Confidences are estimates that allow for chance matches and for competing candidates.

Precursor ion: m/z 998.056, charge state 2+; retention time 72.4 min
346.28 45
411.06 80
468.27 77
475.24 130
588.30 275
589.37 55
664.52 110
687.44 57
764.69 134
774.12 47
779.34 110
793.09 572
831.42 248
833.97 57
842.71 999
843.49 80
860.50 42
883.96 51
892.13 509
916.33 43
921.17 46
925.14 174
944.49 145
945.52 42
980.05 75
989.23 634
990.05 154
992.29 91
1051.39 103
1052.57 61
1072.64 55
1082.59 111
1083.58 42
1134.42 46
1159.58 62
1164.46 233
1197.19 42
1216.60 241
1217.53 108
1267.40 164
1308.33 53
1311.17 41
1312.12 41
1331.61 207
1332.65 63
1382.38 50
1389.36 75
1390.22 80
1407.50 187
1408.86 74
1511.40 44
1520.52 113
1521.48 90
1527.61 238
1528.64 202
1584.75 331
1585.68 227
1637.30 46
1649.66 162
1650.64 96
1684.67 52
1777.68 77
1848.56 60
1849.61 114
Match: VIVVGPVDGSQLGSVLEQAK
P(correct): 99%
Also possible: -
PTMs: none
Bonds covered: 14 of 19
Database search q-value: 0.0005
Source protein: Putative multiple sugar transport system substrate-binding protein (SAMN02745229_01101, A0A1M5WNV7)
Observed mass: 1994.097 Da
Residues whose order the peaks leave open: V1-I2, P6-V7, G13-S14, Q18-K20
Fragment assignments: 346.28 y3; 411.06 b4; 468.27 b5; 475.24 y4; 588.30 y5; 589.37 y5 M+1; 664.52 b7; 687.44 y6; 764.69 y15^2; 779.34 b8; 793.09 y16^2; 831.42 y8; 842.71 y17^2; 892.13 y18^2; 944.49 y9; 945.52 y9 M+1; 989.23 precursor-18^2; 1051.39 b11; 1052.57 b11 M+1; 1072.64 y10; 1159.58 y11; 1164.46 b12; 1216.60 y12; 1217.53 y12 M+1; 1331.61 y13; 1332.65 y13 M+1; 1407.50 b15; 1527.61 y15; 1528.64 y15 M+1; 1584.75 y16; 1585.68 y16 M+1; 1649.66 b17; 1650.64 b17 M+1

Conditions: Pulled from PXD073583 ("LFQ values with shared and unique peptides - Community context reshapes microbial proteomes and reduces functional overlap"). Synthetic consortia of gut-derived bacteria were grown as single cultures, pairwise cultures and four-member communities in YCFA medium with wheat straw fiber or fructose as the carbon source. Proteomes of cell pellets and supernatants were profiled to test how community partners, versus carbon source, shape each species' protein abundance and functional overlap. Sample details: medium: YCFA medium. Protease: trypsin. Method used for fragmentation: CID. Fragment m/z values are accurate only to about 0.5.